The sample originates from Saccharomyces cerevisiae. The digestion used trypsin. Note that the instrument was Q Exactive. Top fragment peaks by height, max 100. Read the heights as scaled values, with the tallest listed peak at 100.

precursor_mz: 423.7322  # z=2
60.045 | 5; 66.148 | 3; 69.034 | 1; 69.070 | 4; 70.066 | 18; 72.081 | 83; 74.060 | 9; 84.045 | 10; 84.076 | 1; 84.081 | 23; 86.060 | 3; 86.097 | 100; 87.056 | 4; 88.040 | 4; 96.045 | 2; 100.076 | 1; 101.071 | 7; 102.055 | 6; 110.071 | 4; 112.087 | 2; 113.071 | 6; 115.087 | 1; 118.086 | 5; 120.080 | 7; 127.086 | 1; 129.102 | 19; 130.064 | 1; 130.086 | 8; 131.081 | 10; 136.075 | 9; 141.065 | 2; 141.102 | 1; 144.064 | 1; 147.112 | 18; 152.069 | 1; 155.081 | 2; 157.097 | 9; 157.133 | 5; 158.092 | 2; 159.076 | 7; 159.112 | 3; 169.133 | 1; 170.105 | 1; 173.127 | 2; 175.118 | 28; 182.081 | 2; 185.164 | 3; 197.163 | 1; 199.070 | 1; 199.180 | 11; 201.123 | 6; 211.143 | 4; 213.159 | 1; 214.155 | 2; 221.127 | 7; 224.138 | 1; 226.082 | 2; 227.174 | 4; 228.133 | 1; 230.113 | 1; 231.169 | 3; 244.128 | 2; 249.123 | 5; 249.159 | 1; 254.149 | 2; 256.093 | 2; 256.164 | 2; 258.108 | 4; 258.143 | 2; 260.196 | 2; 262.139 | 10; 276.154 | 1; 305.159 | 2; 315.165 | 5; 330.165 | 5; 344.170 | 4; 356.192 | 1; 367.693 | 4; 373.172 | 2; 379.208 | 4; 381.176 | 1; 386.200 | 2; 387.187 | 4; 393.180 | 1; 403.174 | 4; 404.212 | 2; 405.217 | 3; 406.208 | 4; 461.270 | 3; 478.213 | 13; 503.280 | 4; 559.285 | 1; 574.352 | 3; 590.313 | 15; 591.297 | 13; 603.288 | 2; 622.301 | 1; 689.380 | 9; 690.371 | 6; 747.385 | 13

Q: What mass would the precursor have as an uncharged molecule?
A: 845.450 Da = 2 × (m/z − 1.00728).

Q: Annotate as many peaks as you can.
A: y1 +K 147.11; y2 +D 262.14; y4 +SE 478.21; y5 +L 591.30; y6 +V 690.37; y7 +G 747.39; b2 +VG 157.10; b3 +V 256.16; y1-NH3 130.09; y2-H2O 244.13; y3-H2O 373.17; a2 129.10; int. LS-CO 173.13; int. VL-CO 185.16; int. LS 201.12; int. VL 213.16; int. LSE 330.17; imm. S 60.05; imm. V 72.08; imm. E-H2O 84.05; imm. K-NH3 84.08; imm. L/I 86.10; imm. D 88.04; imm. E 102.06

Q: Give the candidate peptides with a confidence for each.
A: VGVLSEDK
Confidence in the match: 99%

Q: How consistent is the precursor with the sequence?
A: From the calculated m/z, 423.7320, an error of +0.5 ppm follows.

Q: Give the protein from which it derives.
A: Small ribosomal subunit protein uS4A (RPS9A, O13516), residues 83 to 90 (shared; other genes: 1).

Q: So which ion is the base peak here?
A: The identity of the m/z 86.097 peak is imm. L/I: the immonium ion of leucine or isoleucine.

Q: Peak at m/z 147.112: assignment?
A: The peak at m/z 147.112 is y1: the last residue (K), charge 1+.